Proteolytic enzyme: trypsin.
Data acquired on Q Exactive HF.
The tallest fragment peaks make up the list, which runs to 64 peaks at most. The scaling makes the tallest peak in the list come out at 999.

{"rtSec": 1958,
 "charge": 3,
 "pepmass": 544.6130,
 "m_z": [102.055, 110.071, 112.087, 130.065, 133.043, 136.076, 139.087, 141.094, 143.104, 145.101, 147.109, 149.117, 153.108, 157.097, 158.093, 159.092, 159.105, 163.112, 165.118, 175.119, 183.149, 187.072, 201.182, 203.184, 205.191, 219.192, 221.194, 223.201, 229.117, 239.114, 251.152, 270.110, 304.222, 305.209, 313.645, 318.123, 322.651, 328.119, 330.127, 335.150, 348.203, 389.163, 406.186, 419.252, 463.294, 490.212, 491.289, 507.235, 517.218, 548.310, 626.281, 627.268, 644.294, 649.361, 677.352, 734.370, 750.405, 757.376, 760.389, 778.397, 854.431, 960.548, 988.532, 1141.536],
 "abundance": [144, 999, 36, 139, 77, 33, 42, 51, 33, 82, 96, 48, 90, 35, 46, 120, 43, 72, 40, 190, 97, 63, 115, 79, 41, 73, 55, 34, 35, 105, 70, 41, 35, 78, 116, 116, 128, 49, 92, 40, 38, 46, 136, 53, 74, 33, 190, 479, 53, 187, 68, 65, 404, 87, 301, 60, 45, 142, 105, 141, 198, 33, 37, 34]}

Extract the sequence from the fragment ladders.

Precursor at m/z 544.6130 and 3+, hence neutral mass 1630.817 Da.

y ions, from the C-terminus, starting at water plus a proton (19.018):
y1 175.119: +156.101 = R
y2 335.150: +160.031 = C(+57.02)
y3 406.186: +71.036 = A
y4 507.235: +101.049 = T
y5 644.294: +137.059 = H
y6 757.376: +113.082 = L/I
y7 854.431: +97.055 = P
y? 1141.536: +287.105 = unidentified residues
Last y ion to whole peptide (MH+): 490.29 = W with the terminal +304.21

The b ions, taken from the N-terminus, build up from a proton (1.007):
b1 491.289: +490.282 = W with the terminal +304.21
b2 548.310: +57.021 = G
b3 677.352: +129.042 = E
b4 778.397: +101.045 = T
b6 988.532: +210.135 = a gap that fits L/I + P (order open)

Peptide matched to the spectrum: [iTRAQ8plex]-WGETPLHTAC[Carbamidomethyl]R, computed mass 1630.819 Da. Telling L from I takes more than these masses.

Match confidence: high
Fragment matches: imm. E at 102.055 | imm. H at 110.071 | imm. R-NH3 at 112.087 | imm. C(cam) at 133.043 | y1-NH3 at 158.093 | imm. W at 159.092 | y1 at 175.119 | int GE at 187.072 | int HT at 239.114 | int LH at 251.152 | y5-H2O++ at 313.645 | y2-NH3 at 318.123 | y5++ at 322.651 | y2 at 335.150 | int PLH at 348.203 | y3-NH3 at 389.163 | y3 at 406.186 | a1 at 463.294 | y4-NH3 at 490.212 | b1 at 491.289 | y4 at 507.235 | b2 at 548.310 | y5-H2O at 626.281 | y5-NH3 at 627.268 | y5 at 644.294 | a3 at 649.361 | b3 at 677.352 | a4 at 750.405 | y6 at 757.376 | b4-H2O at 760.389 | b4 at 778.397 | y7 at 854.431 | a6 at 960.548 | b6 at 988.532 | y10 at 1141.536